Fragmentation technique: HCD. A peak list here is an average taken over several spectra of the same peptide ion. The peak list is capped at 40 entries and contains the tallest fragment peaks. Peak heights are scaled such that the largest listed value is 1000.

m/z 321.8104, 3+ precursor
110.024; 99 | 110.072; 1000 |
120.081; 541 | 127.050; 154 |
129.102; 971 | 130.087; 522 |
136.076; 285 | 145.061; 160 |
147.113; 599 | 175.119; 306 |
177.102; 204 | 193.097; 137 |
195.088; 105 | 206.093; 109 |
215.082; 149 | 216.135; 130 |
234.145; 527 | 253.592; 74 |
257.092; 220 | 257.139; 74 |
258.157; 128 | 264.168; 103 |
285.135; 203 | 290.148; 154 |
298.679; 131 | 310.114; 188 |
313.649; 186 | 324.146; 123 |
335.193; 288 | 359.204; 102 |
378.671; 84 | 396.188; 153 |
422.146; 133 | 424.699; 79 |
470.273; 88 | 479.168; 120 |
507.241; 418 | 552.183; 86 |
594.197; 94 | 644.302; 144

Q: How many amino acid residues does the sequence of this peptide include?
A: The peptide has 9 residues.

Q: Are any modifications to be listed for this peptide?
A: No, none.

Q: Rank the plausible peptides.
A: DGFHGDTSK, almost certain

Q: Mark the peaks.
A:
110.072: Imm-H
129.102: y1-H2O
147.113: y1
120.081: Imm-F
234.145: y2
130.087: y1-NH3
507.241: y5
335.193: y3
285.135: FH internal
310.114: HGD internal
313.649: y6-H2O(2+)
145.061: a2
396.188: y7(2+)
644.302: y6
216.135: y2-H2O
195.088: HG internal
424.699: y8(2+)
257.139: FH-CO internal

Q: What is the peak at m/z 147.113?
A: The signal at m/z 147.113 corresponds to y1, namely the last residue (K), charge 1+.

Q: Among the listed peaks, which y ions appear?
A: y1, y2, y3, y5, y6, y7 and y8.

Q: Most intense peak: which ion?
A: Peak m/z 110.072 -> Imm-H: the immonium ion of histidine.

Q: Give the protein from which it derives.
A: Methionine aminopeptidase (map, P0AE18), residues 103 to 111.